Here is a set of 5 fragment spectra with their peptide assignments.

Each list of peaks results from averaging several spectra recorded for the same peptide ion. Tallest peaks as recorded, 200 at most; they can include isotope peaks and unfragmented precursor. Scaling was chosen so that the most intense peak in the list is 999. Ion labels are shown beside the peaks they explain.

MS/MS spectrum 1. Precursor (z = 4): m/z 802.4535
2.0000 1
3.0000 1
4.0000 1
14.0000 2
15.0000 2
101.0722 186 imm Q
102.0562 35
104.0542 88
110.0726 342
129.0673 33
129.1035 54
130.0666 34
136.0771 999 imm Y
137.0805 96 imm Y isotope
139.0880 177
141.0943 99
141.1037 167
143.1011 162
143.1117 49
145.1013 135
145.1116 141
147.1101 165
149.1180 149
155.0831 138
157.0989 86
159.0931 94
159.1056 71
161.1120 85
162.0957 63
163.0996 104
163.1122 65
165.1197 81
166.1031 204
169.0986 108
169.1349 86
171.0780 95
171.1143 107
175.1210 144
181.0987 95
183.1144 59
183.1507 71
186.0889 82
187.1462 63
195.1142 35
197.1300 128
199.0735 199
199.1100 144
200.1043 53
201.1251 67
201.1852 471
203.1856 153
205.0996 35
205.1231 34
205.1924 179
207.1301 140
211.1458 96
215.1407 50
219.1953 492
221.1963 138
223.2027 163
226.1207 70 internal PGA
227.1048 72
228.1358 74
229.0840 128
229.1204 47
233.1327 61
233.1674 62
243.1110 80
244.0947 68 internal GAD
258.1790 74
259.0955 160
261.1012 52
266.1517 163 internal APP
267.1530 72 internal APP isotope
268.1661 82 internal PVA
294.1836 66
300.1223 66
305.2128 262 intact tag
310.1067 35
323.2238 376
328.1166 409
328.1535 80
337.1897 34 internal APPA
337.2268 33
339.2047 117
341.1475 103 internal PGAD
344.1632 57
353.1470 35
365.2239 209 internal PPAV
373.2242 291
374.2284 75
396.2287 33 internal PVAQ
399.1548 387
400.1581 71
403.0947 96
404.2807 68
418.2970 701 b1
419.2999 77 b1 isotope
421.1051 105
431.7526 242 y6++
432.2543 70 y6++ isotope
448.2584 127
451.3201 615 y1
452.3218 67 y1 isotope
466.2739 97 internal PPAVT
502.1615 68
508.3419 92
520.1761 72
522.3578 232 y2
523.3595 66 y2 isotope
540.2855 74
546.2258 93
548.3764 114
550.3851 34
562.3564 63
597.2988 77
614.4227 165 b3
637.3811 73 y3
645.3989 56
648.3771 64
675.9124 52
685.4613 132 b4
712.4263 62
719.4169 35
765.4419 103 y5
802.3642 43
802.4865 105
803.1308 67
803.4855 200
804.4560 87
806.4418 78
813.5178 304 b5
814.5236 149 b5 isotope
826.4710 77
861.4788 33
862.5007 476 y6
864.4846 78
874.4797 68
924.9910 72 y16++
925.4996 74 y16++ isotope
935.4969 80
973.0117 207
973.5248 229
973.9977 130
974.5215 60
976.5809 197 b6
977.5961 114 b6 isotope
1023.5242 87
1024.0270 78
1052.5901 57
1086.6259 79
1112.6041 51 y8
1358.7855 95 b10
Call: (+304.21)-LPVAQYPTIAPPAVTISASYPGADAK(+304.21)
Certainty: very likely
Molecular formula: C134[13C]14H236N34[15N]2O42
Cleavages seen: 12 of 25

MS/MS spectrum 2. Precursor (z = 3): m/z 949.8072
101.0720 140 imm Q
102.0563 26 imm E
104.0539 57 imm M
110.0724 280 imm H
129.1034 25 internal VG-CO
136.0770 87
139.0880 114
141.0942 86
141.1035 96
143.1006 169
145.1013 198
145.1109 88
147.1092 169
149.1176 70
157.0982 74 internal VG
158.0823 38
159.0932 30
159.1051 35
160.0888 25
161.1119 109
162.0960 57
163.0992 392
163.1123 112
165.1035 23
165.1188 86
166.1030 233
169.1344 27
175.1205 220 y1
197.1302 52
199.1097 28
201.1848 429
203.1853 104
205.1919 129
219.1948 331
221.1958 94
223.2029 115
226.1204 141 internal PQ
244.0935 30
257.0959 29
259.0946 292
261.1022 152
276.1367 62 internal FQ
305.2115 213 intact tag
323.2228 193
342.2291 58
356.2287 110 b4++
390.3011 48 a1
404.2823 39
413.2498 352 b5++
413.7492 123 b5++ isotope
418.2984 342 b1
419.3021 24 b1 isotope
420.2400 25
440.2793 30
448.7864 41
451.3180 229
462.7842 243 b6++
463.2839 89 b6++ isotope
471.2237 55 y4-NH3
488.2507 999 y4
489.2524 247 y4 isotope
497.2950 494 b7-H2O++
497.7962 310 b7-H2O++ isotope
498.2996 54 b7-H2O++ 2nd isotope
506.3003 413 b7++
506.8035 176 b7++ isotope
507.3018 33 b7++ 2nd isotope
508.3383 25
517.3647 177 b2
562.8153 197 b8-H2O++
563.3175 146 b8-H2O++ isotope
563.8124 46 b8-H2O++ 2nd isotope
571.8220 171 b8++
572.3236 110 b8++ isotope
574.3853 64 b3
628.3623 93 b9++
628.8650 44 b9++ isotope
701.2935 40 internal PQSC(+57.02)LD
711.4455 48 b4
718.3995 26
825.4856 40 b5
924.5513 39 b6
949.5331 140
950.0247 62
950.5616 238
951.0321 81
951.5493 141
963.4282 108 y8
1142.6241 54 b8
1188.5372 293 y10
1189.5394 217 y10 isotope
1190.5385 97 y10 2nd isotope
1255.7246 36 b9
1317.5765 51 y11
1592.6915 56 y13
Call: (+304.21)-LVGHNVSMIFQEPQSC(+57.02)LDPSER
Certainty: near certain
Molecular formula: C115[13C]7H195N34[15N]O39S2
Cleavages seen: 14 of 21

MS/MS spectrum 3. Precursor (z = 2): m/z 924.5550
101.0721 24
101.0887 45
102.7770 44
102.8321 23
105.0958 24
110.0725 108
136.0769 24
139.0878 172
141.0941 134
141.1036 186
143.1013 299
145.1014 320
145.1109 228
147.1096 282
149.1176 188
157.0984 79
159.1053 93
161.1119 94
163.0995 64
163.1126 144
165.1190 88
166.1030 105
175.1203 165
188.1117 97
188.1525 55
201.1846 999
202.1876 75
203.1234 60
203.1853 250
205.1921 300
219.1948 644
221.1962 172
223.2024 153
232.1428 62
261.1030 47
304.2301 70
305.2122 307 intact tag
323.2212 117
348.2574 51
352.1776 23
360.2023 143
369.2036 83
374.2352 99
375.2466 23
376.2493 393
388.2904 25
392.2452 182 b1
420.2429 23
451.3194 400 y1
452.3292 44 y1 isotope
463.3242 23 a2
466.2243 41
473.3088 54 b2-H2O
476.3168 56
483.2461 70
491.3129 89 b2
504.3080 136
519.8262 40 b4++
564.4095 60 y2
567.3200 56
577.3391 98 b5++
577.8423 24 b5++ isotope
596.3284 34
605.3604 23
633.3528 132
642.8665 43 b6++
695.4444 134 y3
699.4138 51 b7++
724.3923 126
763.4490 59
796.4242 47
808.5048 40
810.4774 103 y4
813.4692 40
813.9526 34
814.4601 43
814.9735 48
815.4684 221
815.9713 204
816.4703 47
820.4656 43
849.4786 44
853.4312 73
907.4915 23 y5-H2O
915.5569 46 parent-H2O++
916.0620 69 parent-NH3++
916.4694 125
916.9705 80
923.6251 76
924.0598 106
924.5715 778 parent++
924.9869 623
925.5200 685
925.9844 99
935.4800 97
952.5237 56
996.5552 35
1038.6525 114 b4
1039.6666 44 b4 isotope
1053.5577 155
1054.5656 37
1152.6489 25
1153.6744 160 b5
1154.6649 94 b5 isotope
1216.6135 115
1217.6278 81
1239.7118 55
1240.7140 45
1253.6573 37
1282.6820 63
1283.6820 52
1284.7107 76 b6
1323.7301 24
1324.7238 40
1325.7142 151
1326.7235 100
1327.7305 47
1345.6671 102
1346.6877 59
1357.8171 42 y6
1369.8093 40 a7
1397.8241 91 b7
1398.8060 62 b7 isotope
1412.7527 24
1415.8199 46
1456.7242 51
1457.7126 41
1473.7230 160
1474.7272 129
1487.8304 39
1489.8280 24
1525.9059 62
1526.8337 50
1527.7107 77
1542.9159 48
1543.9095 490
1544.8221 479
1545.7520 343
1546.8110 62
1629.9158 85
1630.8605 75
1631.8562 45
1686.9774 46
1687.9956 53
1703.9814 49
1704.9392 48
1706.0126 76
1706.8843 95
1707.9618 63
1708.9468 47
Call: (+304.21)-SVK(+304.21)DDMLK(+304.21)
Certainty: very likely
Molecular formula: C60[13C]21H142N19[15N]3O23S
Cleavages seen: 6 of 7

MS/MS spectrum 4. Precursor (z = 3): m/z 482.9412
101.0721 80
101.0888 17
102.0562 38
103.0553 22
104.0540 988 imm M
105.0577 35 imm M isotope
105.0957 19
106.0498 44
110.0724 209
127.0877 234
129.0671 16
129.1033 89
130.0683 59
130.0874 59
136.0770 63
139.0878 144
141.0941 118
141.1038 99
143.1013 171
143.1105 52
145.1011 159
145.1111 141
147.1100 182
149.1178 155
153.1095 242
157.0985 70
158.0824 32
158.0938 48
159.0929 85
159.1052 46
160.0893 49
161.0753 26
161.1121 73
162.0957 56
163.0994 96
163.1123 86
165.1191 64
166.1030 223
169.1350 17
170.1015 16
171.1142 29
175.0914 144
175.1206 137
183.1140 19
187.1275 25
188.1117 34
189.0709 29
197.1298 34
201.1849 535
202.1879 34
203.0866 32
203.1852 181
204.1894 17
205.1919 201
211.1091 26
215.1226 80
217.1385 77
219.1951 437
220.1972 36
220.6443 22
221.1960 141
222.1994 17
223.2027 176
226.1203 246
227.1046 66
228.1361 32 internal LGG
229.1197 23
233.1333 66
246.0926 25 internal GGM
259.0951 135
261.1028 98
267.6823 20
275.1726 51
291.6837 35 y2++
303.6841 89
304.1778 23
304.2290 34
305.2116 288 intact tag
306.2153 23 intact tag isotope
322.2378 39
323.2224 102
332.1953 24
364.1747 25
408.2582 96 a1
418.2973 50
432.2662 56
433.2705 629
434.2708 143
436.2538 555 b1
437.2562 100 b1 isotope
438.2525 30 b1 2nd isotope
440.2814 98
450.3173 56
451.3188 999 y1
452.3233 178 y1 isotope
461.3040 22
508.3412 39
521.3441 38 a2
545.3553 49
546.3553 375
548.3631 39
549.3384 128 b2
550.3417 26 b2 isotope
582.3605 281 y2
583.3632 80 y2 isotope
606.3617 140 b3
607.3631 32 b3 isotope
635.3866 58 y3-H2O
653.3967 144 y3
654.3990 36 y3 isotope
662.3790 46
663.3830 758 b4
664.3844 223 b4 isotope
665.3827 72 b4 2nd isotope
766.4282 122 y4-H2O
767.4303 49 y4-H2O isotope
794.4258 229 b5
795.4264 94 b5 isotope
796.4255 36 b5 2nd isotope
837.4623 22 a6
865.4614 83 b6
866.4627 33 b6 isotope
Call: (+304.21)-MLGGMAMK(+304.21)
Certainty: near certain
Molecular formula: C48[13C]14H111N15[15N]2O15S3
Cleavages seen: 7 of 7

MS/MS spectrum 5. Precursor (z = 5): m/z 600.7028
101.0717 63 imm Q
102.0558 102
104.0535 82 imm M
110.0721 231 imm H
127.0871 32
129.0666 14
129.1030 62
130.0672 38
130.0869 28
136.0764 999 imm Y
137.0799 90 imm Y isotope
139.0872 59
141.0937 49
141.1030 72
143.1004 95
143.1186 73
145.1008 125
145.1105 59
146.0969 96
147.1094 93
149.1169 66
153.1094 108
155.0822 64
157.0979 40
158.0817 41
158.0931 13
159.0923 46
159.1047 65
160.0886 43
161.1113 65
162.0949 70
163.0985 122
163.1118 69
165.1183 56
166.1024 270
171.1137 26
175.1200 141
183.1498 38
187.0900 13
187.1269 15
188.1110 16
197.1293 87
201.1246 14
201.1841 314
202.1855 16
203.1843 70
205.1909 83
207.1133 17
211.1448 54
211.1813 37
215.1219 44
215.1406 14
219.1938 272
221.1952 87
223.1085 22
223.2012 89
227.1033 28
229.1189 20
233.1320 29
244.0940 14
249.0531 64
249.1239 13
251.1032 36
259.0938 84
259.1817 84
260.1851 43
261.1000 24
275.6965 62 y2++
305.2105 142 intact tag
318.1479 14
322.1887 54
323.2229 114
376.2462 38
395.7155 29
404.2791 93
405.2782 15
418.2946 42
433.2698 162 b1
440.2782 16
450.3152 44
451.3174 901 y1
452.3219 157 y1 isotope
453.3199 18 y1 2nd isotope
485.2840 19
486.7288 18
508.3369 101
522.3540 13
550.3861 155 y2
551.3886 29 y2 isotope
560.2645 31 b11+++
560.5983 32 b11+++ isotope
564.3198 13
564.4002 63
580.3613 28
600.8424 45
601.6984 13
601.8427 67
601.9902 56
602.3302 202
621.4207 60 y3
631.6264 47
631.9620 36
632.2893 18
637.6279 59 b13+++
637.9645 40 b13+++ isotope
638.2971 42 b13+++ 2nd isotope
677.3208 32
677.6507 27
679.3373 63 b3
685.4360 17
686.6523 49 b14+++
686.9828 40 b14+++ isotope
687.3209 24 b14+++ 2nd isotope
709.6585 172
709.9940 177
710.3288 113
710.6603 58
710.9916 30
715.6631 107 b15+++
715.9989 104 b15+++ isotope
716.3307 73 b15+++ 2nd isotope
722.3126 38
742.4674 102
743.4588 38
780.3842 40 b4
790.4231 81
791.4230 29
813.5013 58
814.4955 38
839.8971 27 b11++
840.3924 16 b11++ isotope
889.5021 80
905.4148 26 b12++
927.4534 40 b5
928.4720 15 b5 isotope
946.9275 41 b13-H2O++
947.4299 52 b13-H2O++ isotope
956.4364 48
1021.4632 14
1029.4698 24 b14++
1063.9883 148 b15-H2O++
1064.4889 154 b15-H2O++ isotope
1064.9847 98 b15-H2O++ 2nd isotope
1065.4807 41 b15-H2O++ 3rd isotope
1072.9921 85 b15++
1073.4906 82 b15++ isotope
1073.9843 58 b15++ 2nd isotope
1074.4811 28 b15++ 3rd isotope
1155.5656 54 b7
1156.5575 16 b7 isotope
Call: (+304.21)-QMDTFIDHDRDMTFSYAAVK(+304.21)
Certainty: near certain
Molecular formula: C118[13C]14H203N33[15N]2O40S2
Cleavages seen: 13 of 19

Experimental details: Derived from Escherichia coli. The data were collected using HCD fragmentation.